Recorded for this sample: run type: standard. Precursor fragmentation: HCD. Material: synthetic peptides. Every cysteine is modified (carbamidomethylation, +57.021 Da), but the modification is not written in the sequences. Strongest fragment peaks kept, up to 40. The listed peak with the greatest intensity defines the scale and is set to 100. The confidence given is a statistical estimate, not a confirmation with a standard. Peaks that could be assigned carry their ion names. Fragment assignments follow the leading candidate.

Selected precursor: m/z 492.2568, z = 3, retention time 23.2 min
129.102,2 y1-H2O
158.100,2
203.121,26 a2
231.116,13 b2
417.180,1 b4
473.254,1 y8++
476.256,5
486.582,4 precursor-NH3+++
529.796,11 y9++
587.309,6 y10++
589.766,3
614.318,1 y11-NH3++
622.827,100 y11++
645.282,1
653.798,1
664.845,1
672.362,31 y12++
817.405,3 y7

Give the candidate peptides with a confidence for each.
{"MVADIKGNEQIEK": "99%"}

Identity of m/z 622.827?
m/z 622.827 is due to y11++, that is, the last 11 residues (ADIKGNEQIEK), charge 2+.

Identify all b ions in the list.
b2 and b4.

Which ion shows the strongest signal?
Ion y11++ is the peak at m/z 622.827: the last 11 residues (ADIKGNEQIEK), charge 2+.

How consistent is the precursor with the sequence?
The expected m/z is 492.2572, making the error -0.8 ppm.